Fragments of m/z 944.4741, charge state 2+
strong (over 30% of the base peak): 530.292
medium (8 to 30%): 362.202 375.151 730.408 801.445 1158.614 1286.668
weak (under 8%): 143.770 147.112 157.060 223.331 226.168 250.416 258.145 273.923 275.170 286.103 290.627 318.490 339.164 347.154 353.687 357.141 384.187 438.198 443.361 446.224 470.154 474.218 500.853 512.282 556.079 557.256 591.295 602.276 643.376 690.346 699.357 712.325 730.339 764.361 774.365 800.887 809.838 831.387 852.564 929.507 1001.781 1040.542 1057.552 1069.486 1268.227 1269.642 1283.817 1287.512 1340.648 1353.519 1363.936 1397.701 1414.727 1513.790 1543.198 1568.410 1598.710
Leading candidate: SSAEVQQTQQASIPASQK, probability 99%
Mods: none; Mass error: +0.1 ppm; Explained intensity: 76%; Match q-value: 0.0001
What each peak is: 530.292 y5 | 375.151 b4 | 1286.668 y12 | 1158.614 y11 | 362.202 y3 | 730.408 y7 | 801.445 y8 | 1414.727 y13 | 643.376 y6 | 474.218 b5 | 446.224 a5 | 602.276 b6 | 384.187 internal PASQ | 1040.542 y10-NH3 | 929.507 y9 | 1340.648 b13-H2O | 512.282 y5-H2O | 831.387 b8 | 1057.552 y10 | 1397.701 y13-NH3 | 699.357 y13-NH3++ | 1513.790 y14 | 1069.486 b10-H2O | 730.339 b7 | 1269.642 y12-NH3 | 712.325 b7-H2O | 357.141 b4-H2O | 258.145 y2-NH3 | 275.170 y2 | 347.154 a4 | 147.112 y1 | 157.060 b2-H2O

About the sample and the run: Biological source: Staphylococcus aureus. Experimental condition: extract: insoluble protein fraction, trypsin digest. Digest: trypsin. Run on Q Exactive.